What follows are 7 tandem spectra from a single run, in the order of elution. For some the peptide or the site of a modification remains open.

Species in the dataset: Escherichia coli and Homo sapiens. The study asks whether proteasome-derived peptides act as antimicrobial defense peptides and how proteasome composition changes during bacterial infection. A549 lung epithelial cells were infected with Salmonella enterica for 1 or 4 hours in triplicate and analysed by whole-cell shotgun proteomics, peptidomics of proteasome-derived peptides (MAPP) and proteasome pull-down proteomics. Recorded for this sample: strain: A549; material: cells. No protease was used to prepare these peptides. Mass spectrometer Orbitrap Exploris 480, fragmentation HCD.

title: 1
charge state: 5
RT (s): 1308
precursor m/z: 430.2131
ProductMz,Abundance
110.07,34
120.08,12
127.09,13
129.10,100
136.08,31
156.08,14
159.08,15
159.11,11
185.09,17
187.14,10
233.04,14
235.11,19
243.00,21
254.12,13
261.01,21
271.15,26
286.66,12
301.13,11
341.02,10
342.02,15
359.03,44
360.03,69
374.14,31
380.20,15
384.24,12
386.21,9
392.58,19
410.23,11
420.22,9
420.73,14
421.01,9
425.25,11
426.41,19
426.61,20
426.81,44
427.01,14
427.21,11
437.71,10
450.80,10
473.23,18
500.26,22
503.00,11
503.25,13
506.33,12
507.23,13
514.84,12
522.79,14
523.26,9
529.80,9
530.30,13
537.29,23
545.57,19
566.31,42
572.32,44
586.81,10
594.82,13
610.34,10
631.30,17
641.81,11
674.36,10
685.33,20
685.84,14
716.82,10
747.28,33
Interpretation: none found

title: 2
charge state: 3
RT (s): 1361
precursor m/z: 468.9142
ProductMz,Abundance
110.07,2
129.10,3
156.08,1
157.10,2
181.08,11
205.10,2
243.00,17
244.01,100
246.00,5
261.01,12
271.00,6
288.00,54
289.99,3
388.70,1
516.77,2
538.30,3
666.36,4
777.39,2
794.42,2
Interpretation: IMGAPGSGKGTVSSR (confidence 25%)
Peak identities: {"y11++": 516.77}

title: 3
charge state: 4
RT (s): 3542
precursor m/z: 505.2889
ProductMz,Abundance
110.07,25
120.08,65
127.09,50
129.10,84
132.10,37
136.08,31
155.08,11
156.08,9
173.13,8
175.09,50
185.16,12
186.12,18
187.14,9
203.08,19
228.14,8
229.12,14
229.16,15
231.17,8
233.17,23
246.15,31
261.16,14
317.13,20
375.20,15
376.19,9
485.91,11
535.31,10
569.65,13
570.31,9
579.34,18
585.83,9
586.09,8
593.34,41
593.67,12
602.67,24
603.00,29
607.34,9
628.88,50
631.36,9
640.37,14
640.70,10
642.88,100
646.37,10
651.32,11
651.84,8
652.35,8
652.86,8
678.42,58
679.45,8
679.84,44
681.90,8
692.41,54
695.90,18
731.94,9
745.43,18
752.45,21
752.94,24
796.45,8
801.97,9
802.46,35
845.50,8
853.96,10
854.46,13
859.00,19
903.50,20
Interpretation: PGIFRWPGVLPAGRVIGEP (confidence 35%); else AAGKPRPTVRWLRNGEPL (confidence 5%)
More than one sequence is compatible with the scan.
Peak identities under the best match: {"y13++": 631.36, "b2+": 155.08, "b7+": 854.46, "b12++": 646.37, "b14++": 752.94, "b15++": 802.46, "b15+++": 535.31, "b16++": 859.00, "a2+": 127.09, "immonium F": 120.08}

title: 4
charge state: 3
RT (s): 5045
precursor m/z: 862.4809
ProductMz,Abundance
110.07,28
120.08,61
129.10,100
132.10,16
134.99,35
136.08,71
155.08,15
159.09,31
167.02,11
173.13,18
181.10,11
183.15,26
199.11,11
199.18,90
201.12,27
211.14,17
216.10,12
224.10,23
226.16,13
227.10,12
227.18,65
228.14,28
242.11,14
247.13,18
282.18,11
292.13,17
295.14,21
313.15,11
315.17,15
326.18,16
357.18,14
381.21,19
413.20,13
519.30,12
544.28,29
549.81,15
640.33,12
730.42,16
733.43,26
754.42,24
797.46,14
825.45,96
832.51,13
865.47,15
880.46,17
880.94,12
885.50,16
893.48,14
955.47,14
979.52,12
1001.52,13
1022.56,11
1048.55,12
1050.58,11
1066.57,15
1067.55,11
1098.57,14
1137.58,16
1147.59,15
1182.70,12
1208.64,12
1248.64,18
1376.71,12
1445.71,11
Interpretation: LIVQSPIDPKNIPKYDLLYQDI (confidence 45%)
Peak identities: {"y1+": 132.10, "y2+": 247.13, "y18++": 1066.57, "b2+": 227.18, "y3-H2O+": 357.18, "a2+": 199.18, "internal QSP-H2O": 295.14, "internal QSP": 313.15, "internal VQS": 315.17, "internal SPID": 413.20, "internal PKYDLL": 730.42, "immonium Y": 136.08}

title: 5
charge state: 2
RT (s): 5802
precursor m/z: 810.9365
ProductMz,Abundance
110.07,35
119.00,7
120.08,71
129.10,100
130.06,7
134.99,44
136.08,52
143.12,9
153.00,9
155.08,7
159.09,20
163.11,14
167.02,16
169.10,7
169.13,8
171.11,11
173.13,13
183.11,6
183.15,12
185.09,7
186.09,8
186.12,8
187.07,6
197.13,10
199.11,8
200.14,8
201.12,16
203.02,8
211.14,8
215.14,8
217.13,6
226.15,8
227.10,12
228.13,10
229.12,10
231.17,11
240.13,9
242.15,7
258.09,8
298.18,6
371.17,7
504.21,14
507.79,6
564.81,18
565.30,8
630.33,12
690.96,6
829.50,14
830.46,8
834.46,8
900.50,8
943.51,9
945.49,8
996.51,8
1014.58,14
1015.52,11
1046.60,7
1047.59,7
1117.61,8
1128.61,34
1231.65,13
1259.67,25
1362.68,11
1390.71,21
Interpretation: IDAFRLINANMMVL (confidence 85%)
Chemical formula: C72H121N19O19S2; Explained intensity: 28%; Stretches of unproven order: I1-D2, A3-I7, N8-A9, V13-L14
Peak identities: {"y2+": 231.17, "b2+": 229.12, "b7+": 829.50, "b9+": 1014.58, "b9++": 507.79, "b10+": 1128.61, "b10++": 564.81, "b11+": 1259.67, "b11++": 630.33, "b12+": 1390.71, "a2+": 201.12, "immonium F": 120.08}

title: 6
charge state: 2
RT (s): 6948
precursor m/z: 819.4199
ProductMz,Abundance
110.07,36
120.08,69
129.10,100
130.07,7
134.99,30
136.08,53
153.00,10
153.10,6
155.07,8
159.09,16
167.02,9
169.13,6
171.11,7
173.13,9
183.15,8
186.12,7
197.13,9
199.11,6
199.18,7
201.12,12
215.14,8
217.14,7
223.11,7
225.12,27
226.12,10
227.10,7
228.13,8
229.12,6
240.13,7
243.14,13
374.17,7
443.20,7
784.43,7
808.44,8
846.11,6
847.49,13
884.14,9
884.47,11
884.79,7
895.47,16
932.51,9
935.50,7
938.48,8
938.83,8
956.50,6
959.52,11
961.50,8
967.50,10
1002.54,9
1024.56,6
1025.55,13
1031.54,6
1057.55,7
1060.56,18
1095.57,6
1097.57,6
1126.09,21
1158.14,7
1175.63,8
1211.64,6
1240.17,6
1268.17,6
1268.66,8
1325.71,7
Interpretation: no confident match

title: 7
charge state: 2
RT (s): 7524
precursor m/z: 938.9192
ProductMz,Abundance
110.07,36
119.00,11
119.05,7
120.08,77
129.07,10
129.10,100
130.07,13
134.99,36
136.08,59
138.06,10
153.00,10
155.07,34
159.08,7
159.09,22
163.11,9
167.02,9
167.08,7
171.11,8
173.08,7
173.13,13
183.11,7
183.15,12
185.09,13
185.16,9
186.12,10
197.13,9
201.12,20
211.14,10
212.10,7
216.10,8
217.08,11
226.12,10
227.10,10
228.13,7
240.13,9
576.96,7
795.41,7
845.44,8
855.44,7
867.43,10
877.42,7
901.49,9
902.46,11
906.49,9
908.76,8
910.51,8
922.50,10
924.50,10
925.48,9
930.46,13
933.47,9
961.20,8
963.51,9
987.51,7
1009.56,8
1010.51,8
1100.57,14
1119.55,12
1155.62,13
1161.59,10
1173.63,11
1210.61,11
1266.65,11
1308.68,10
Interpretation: no confident match